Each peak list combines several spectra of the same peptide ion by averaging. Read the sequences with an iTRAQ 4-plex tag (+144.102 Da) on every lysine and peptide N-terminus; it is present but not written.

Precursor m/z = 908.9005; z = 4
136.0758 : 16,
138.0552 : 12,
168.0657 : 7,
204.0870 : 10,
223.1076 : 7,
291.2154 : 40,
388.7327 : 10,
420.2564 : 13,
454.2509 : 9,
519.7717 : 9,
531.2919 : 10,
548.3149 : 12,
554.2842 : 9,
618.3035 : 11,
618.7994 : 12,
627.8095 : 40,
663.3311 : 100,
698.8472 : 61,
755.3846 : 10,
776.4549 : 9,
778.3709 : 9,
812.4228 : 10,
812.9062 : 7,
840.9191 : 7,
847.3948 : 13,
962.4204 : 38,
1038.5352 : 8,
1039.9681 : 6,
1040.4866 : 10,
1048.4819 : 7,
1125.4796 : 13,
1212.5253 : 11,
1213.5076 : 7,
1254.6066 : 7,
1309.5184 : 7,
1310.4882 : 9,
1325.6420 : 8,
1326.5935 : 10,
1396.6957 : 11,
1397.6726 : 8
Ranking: {"MKVEMMSEAALNGNGEDLNSYDS(+79.97)DDQEK": 0.99}
PTMs: phosphorylation on S23
Elemental formula: C137[13C]9H235N37[15N]3O59PS3
Matched intensity: 84%
Assigned peaks: 136.0758 imm(Y); 291.2154 y1; 388.7327 b4++; 420.2564 y2; 454.2509 b5++; 519.7717 b6++; 531.2919 y3-NH3; 548.3149 y3; 554.2842 b7-H2O++; 618.7994 b8-H2O++; 627.8095 b8++; 663.3311 y4; 698.8472 b10++; 755.3846 b11++; 776.4549 b4; 778.3709 y5; 840.9191 b13++; 847.3948 y6-H3PO4; 962.4204 y7-H3PO4; 1038.5352 b6; 1039.9681 b17-NH3++; 1040.4866 b17-NH3++ isotope; 1048.4819 b17++; 1125.4796 y8-H3PO4; 1212.5253 y9-H3PO4; 1254.6066 b8; 1310.4882 y9; 1325.6420 b9; 1396.6957 b10

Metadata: The sample originates from Mus musculus. The data were collected using HCD fragmentation.